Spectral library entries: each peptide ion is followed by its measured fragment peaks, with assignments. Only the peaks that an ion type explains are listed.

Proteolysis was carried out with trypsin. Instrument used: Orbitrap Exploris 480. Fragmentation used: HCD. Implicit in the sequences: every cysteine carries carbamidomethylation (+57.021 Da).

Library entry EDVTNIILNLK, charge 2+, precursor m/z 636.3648
> 600.408 100 y5
> 928.583 93 y8
> 245.076 87 b2
> 827.536 68 y7
> 487.323 60 y4
> 147.113 50 y1
> 713.492 48 y6
> 129.102 47 y1-H2O
> 374.240 39 y3
> 200.139 30 int(NI-CO)
> 427.181 30 b4-H2O
> 260.196 28 y2
> 227.065 27 b2-H2O
> 102.055 25 a1
> 228.134 24 int(NI)
> 201.122 21 int(VT)
> 341.218 21 int(NII)
How sure: very high

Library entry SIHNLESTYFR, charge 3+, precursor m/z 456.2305
> 120.081 100 Imm-F
> 673.330 62 y5
> 485.250 52 y3
> 102.055 51 Imm-E
> 452.226 32 b4
> 322.187 31 y2
> 110.071 29 Imm-H
> 565.312 26 b5
> 173.128 25 a2
> 586.299 25 y4
> 136.076 24 Imm-Y
> 175.120 18 y1
> 338.182 16 b3
> 158.092 15 y1-NH3
How sure: very high